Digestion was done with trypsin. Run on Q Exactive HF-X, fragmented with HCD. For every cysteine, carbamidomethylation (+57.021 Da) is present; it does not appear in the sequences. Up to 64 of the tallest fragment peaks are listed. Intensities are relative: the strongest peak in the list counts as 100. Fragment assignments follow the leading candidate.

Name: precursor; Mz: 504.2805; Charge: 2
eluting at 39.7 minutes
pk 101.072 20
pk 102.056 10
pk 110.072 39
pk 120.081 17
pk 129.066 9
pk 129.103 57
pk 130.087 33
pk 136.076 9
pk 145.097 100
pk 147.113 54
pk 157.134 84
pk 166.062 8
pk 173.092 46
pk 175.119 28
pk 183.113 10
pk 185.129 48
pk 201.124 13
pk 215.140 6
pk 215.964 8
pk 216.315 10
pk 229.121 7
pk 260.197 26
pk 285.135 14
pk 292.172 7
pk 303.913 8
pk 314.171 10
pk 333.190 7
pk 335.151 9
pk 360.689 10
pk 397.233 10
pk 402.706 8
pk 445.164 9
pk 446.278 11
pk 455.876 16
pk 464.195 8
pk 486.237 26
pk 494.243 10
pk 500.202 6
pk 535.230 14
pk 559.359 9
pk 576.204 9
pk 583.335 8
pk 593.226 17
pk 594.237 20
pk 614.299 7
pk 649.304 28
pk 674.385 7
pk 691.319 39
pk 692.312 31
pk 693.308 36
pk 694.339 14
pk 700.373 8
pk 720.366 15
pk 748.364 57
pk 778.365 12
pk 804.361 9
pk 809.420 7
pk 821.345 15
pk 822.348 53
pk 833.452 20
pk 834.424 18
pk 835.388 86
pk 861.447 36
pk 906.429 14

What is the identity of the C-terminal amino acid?
K (lysine).

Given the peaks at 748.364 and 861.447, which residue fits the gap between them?
The distance between the peaks is 113.083, which fits the residue mass of leucine or isoleucine (L/I), 113.084.

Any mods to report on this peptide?
None to report.

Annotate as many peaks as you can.
y1+: 147.113
y2+: 260.197
y6++: 397.233
b4+: 486.237
b6+: 748.364
b7+: 861.447
y1-H2O+: 129.103
y1-NH3+: 130.087
a6+: 720.366
a7+: 833.452
Imm-Y: 136.076

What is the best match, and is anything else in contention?
VDRDYVLK
Confidence: 0.99

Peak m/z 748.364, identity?
The peak at m/z 748.364 is assigned to b6+, which represents the first 6 residues (VDRDYV), charge 1+.